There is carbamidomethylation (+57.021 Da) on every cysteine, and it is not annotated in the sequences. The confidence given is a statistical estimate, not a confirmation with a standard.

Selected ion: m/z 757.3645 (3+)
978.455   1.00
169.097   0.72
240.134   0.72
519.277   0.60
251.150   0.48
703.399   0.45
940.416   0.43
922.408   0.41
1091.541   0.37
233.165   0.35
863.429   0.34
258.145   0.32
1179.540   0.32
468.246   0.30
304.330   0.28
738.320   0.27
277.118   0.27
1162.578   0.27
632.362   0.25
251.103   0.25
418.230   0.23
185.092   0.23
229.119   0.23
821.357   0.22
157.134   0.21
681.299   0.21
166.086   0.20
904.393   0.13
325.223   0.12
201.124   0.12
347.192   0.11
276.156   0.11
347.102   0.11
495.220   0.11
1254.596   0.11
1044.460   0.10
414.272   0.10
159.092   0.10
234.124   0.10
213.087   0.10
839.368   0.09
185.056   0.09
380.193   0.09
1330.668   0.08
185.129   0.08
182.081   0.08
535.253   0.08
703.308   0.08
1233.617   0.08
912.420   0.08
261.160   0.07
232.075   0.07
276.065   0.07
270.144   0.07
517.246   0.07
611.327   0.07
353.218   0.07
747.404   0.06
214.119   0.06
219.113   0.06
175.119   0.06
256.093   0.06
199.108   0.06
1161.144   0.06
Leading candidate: LHEDWGTTPAAIDCALTAAEK (confidence 99%)
Modifications: only the fixed ones; Elemental formula: C98H152N26O34S; Calculated monoisotopic mass: 2269.0685 Da; Matched intensity: 75%; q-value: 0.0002
Peak labels: int(AI-CO) 157.134; immonium W 159.092; int(PA) 169.097; int(AI) 185.129; int(TP) 199.108; int(ID-CO) 201.124; int(ID) 229.119; int(CA) 232.075; int(PAA) 240.134; b2 251.150; y2-H2O 258.145; int(TPA) 270.144; int(DC) 276.065; y2 276.156; int(DCA) 347.102; y3 347.192; int(PAAI) 353.218; b3 380.193; y4 418.230; int(PAAID) 468.246; b4 495.220; y5 519.277; y6 632.362; b5 681.299; y7 703.399; b6 738.320; b7-H2O 821.357; b7 839.368; y8 863.429; a8 912.420; b8-H2O 922.408; b8 940.416; y9 978.455; y10 1091.541; y11 1162.578; b11 1179.540; y12 1233.617; y13 1330.668

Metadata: The digest was prepared with trypsin. MS used: Q Exactive.